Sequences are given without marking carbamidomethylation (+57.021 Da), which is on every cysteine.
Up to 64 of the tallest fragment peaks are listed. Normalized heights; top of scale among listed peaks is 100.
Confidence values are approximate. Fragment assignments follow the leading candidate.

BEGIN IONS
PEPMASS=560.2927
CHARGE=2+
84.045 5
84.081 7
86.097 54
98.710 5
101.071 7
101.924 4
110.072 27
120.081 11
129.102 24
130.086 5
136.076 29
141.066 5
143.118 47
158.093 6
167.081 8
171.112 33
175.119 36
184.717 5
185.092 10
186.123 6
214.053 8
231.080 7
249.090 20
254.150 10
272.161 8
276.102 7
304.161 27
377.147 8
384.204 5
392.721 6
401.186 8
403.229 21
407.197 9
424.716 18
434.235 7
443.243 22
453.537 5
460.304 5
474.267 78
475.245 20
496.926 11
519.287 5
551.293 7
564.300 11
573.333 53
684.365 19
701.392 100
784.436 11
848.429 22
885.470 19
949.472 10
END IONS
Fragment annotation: 175.119 y1; 304.161 y2; 403.229 y3; 474.267 y4; 573.333 y5; 701.392 y6; 848.429 y7; 424.716 y7^2+; 949.472 y8; 475.245 y8^2+; 171.112 b2; 272.161 b3; 158.093 y1-17; 684.365 y6-17; 392.721 y7-64^2+; 443.243 y8-64^2+; 254.150 b3-18; 401.186 b4-18; 143.118 a2; 551.293 parent-18^2+; 231.080 internal TM[+15.9949]-18; 249.090 internal TM[+15.9949]; 276.102 internal M[+15.9949]Q; 377.147 internal TM[+15.9949]Q; 84.045 imm E-18; 86.097 imm L/I; 101.071 imm Q
Best hit: GLTM[+15.9949]QVAVER
P(correct): 99%
Mods: oxidation on M4
Matched intensity: 73%
Backbone bonds with an ion: 8 of 9
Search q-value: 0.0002
Taxon: Sordaria macrospora

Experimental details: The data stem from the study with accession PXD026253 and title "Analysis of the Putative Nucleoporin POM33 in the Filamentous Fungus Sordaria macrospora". The sample was taken from Sordaria macrospora. Mycelium grown 3 d in liquid BMM; anti-TagRFP-T immunoprecipitation on Protein G Dynabeads; SDS-PAGE, lanes cut into 4 pieces, tryptic in-gel digestion, C18 StageTips; nanoLC C18 94 min gradient, Q Exactive HF, top10 HCD DDA; MaxQuant LFQ. Sample details: material: mycelium; medium: biomalt maize medium (BMM), liquid; time: 3 days growth; extract: anti-TagRFP-T pulldown, in-gel tryptic digest. Protease: trypsin. The instrument used was Q Exactive HF. Fragments with a clear isotope pattern were recalculated as singly charged ions.